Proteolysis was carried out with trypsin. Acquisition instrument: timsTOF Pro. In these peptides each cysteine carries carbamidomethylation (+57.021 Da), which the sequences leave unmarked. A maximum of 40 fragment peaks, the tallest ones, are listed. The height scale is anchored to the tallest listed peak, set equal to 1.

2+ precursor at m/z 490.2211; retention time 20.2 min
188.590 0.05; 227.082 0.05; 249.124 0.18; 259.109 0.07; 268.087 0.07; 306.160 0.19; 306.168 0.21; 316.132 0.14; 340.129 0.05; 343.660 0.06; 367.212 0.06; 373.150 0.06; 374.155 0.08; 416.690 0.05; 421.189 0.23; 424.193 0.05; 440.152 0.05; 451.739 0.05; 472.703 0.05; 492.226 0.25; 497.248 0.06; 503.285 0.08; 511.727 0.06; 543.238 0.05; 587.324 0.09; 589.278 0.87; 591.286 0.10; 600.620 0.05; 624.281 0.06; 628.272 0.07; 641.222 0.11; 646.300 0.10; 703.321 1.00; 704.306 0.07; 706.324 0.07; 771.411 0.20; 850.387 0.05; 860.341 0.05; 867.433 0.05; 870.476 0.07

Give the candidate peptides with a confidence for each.
EFGGPADMR, 0.99

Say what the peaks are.
y2+ (306.160), y3+ (421.189), y4+ (492.226), y5+ (589.278), y6+ (646.300), y7+ (703.321), y8+ (850.387), y8-H2O++ (416.690), b2-H2O+ (259.109), b3-H2O+ (316.132), b4-H2O+ (373.150), a2+ (249.124)

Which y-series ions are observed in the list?
y2, y3, y4, y5, y6, y7 and y8.

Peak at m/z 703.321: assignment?
The m/z 703.321 peak is y7+, meaning the last 7 residues (GGPADMR), charge 1+.